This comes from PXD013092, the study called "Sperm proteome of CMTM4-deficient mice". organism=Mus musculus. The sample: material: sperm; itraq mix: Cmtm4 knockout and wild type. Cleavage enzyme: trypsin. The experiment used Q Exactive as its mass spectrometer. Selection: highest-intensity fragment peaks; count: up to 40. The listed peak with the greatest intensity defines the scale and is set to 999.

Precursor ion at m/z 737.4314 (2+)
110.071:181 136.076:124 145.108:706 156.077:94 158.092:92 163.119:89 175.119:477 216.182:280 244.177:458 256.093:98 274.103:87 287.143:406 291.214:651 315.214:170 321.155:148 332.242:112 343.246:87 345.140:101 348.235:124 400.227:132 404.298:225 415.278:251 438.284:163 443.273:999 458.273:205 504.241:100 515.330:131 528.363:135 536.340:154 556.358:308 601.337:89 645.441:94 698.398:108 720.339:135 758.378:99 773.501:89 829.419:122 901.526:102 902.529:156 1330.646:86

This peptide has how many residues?
11 residues long.

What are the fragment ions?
{"291.214": "y1", "404.298": "y2", "645.441": "y4", "773.501": "y6", "244.177": "b1", "343.246": "b2", "458.273": "b3", "758.378": "b6", "829.419": "b7", "515.330": "y3-NH3", "216.182": "a1", "145.108": "whole tag"}

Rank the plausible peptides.
1. [iTRAQ4plex]-VVDNEGALQLK[iTRAQ4plex]	very strong

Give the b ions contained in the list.
b1, b2, b3, b6 and b7.